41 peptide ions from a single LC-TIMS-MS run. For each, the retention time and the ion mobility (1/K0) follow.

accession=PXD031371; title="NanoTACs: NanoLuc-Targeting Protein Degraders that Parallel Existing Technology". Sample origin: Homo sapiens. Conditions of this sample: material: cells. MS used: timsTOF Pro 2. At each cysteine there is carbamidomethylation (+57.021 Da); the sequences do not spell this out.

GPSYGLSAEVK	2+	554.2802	51.8	0.873
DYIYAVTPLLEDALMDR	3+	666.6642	113.2	0.912
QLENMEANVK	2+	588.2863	45.0	0.888
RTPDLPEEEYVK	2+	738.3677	57.1	0.996
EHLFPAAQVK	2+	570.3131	48.7	0.876
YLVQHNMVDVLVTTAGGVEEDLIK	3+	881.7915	111.0	1.103
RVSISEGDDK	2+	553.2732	12.0	0.845
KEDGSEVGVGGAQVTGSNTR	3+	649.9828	41.2	0.827
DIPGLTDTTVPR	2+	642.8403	75.6	0.918
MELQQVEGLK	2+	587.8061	65.5	0.878
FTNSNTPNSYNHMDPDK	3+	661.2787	43.9	0.829
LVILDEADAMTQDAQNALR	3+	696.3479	105.5	0.973
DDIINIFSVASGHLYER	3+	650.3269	104.8	0.914
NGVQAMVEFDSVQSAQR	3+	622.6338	78.3	0.871
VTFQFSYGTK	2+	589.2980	71.9	0.886
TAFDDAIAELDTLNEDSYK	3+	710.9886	106.9	0.941
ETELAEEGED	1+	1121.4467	45.2	1.480
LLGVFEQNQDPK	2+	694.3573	70.0	0.965
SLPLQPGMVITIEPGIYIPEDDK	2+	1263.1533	108.6	1.297
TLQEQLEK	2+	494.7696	41.4	0.821
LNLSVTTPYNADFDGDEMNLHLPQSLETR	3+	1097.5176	102.3	1.073
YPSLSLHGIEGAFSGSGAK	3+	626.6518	90.0	0.852
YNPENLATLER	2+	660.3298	67.4	0.922
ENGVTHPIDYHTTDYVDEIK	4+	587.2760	71.0	0.871
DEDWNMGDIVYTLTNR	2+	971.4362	109.8	1.128
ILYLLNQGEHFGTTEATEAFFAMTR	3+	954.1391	109.7	1.153
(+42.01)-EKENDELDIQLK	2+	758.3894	79.2	1.009
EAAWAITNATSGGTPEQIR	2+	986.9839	77.3	1.136
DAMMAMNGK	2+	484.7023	43.0	0.781
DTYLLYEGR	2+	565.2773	68.9	0.863
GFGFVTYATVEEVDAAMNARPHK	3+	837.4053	99.1	1.005
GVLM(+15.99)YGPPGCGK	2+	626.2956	69.4	0.898
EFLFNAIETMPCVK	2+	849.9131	102.4	1.067
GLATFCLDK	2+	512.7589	67.2	0.825
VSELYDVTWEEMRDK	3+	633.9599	83.3	0.857
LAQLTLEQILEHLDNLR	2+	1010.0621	111.0	1.246
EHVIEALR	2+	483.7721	40.7	0.827
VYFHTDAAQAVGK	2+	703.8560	50.3	0.988
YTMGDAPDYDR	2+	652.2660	52.9	0.917
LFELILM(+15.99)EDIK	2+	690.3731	95.1	0.948
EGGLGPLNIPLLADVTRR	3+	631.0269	104.4	0.879